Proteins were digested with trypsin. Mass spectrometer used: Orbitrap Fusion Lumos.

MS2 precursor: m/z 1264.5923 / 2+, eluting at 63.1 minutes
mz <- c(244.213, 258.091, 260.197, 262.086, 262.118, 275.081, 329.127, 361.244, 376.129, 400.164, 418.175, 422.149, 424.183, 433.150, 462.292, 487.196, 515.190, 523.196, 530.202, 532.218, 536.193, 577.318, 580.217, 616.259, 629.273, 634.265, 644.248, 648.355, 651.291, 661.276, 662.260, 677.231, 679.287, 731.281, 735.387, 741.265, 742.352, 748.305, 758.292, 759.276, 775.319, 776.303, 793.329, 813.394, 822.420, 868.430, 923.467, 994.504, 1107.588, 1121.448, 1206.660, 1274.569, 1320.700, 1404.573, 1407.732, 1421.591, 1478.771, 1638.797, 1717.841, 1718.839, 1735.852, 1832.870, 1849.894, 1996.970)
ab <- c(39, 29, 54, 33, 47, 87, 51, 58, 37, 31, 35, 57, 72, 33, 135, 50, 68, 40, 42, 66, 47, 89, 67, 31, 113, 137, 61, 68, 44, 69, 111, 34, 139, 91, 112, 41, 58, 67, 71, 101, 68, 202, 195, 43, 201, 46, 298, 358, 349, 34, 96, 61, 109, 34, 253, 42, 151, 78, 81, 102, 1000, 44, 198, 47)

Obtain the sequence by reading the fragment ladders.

Taking the precursor at m/z 1264.5923 with its charge of 2+, we get a neutral mass of 2527.170 Da.

The y-ion series, read from the C-terminus, with a start of 19.018 (water plus a proton):
y2 260.197: +241.179 = a gap (could be K + L/I, in either order)
y3 361.244: +101.047 = T
y4 462.292: +101.048 = T
y5 577.318: +115.026 = D
y6 648.355: +71.037 = A
y7 735.387: +87.032 = S
y8 822.420: +87.033 = S
y9 923.467: +101.047 = T
y10 994.504: +71.037 = A
y11 1107.588: +113.084 = L/I
y12 1206.660: +99.072 = V
y13 1320.700: +114.040 = N
y14 1407.732: +87.032 = S
y15 1478.771: +71.039 = A
y16 1638.797: +160.026 = C(+57.02)
y17 1735.852: +97.055 = P
y18 1849.894: +114.042 = N
y19 1996.970: +147.076 = F
From the last y ion to the whole peptide (MH+): 531.21 = residues left unassigned

Here is the b series, read from the N-terminus and starting from a proton (1.007):
b(n) 418.175: +417.168 = residues left unassigned
b(n) 532.218: +114.043 = N
b(n) 679.287: +147.069 = F
b(n) 793.329: +114.042 = N
b(n) 1121.448: +328.119 = residues left unassigned
b(n) 1421.591: +300.143 = residues left unassigned

Putting the steps together: [417.168]NFNPC[+57.0215]ASNVLATSSADTT[241.179]. This is not a full sequence. Any L could be I.

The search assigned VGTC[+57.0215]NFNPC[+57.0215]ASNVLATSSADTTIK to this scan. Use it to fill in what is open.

417.168 Da is VGTC[+57.0215], whose residues add up to 417.168.
241.179 Da is IK, whose residues add up to 241.179.
Calculated mass 2527.168 Da; observed 2527.170 Da.

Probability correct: 99%
Peak labels: 258.091 int(PC[+57.0215]) | 260.197 y2 | 262.086 int(TC[+57.0215]) | 262.118 int(NF) | 275.081 int(C[+57.0215]N) | 329.127 int(PC[+57.0215]A) | 361.244 y3 | 376.129 int(TC[+57.0215]N) | 400.164 b4-H2O | 418.175 b4 | 422.149 int(C[+57.0215]NF) | 433.150 int(GTC[+57.0215]N) | 462.292 y4 | 515.190 b5-NH3 | 523.196 int(TC[+57.0215]NF) | 530.202 int(PC[+57.0215]ASN) | 532.218 b5 | 536.193 int(C[+57.0215]NFN) | 577.318 y5 | 629.273 int(PC[+57.0215]ASNV) | 648.355 y6 | 651.291 a6 | 661.276 b6-H2O | 662.260 b6-NH3 | 679.287 b6 | 735.387 y7 | 775.319 b7-H2O | 776.303 b7-NH3 | 793.329 b7 | 822.420 y8 | 868.430 y17++ | 923.467 y9 | 994.504 y10 | 1107.588 y11 | 1121.448 b10 | 1206.660 y12 | 1320.700 y13 | 1404.573 b13-NH3 | 1407.732 y14 | 1421.591 b13 | 1478.771 y15 | 1638.797 y16 | 1717.841 y17-H2O | 1718.839 y17-NH3 | 1735.852 y17 | 1832.870 y18-NH3 | 1849.894 y18 | 1996.970 y19